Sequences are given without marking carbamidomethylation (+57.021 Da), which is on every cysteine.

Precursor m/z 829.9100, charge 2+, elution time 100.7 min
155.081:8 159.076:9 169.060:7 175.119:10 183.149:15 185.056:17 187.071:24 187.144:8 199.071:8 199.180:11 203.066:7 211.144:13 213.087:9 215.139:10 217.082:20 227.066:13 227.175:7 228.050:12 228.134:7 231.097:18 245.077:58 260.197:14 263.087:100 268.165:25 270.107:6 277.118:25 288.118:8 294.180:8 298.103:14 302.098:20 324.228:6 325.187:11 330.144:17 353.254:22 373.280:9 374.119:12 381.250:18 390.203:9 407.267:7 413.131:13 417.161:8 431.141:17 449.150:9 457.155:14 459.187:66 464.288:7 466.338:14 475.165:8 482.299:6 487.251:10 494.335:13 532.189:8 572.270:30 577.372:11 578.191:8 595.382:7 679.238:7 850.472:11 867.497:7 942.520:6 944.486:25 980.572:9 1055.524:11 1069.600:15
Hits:
- LGPLLTSANLTEGEDE, 99%
Formula: C70H115N17O29
Share of listed intensity explained: 41%
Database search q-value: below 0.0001
Taxon: Ruegeria pomeroyi
Residues the ladder does not order: L1-P3, S7-N9, G13-E14, D15-E16
Annotated peaks: {"245.077": "y2-H2O", "263.087": "y2", "268.165": "b3", "270.107": "internal TEG-H2O", "288.118": "internal TEG", "302.098": "internal GED", "324.228": "internal PLL", "353.254": "a4", "374.119": "y3-H2O", "381.250": "b4", "417.161": "internal TEGE", "431.141": "y4-H2O", "449.150": "y4", "466.338": "a5", "494.335": "b5", "577.372": "b6-H2O", "578.191": "y5", "595.382": "b6", "679.238": "y6", "850.472": "b9-NH3", "867.497": "b9", "980.572": "b10"}

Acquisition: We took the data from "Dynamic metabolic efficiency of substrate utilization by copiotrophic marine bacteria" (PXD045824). The study covers Alteromonas macleodii and Ruegeria pomeroyi DSS-3. Two copiotrophic marine bacteria, Ruegeria pomeroyi DSS-3 and Alteromonas macleodii MIT1002, were grown in batch culture on glucose, acetate, or both at equal carbon equivalents. Growth, uptake, respiration and gene and protein expression were followed through the growth cycle to understand determinants of bacterial growth and carbon use efficiency. Proteomes of biological triplicates were measured by label-free LC-MS/MS. Sample details: strain: DSS-3; material: cells; medium: glucose + acetate. Protease for the digest: trypsin. Instrument | Orbitrap Fusion.